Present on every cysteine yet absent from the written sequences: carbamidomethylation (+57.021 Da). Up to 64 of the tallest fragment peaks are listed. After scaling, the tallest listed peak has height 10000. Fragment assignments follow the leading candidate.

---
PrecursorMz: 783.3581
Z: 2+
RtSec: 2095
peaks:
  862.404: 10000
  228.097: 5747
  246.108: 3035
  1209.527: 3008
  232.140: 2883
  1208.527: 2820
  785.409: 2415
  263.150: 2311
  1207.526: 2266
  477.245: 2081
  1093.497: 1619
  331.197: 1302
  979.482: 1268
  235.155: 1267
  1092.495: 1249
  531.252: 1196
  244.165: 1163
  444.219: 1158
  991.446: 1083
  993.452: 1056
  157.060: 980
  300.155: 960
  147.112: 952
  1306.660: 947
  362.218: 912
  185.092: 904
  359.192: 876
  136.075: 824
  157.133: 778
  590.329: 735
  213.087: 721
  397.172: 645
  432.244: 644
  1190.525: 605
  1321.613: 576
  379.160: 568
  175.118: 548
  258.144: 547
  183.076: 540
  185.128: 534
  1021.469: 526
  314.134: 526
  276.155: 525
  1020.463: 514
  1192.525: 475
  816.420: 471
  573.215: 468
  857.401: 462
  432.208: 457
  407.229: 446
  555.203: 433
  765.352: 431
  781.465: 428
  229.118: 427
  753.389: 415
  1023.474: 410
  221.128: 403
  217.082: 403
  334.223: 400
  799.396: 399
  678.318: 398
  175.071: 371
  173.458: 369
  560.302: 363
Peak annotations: 175.118 = y1 +R, 232.140 = y2 +G, 444.219 = y4 +PD, 531.252 = y5 +S, 678.318 = y6 +F, 765.352 = y7 +S, 862.404 = y8 +P, 991.446 = y9 +E, 1092.495 = y10 +T, 1207.526 = y11 +D, 175.071 = b2 +SS, 246.108 = b3 +A, 359.192 = b4 +I, 157.060 = b2-H2O, 228.097 = b3-H2O, 331.197 = a4, 157.133 = AI-CO internal, 185.092 = PS internal, 185.128 = AI internal, 213.087 = PD internal, 217.082 = DT internal, 229.118 = ID internal, 300.155 = AID internal, 314.134 = EPS internal, 1093.497 = y10 isotope, 1208.527 = y11 isotope, 1209.527 = y11 2nd isotope
Peptide call: SSAIDTEPSFSPDGR
Certainty: 99%
Alternatives: none close
Modified residues: none; Chemical formula: C65H100N18O27; Precursor error: +0.7 ppm; Share of listed intensity explained: 62%; Observed mass: 1564.702 Da; Residues whose order the peaks leave open: P12-D13

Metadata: Digestion enzyme: trypsin. The instrument was Orbitrap Fusion, and the fragmentation method was HCD.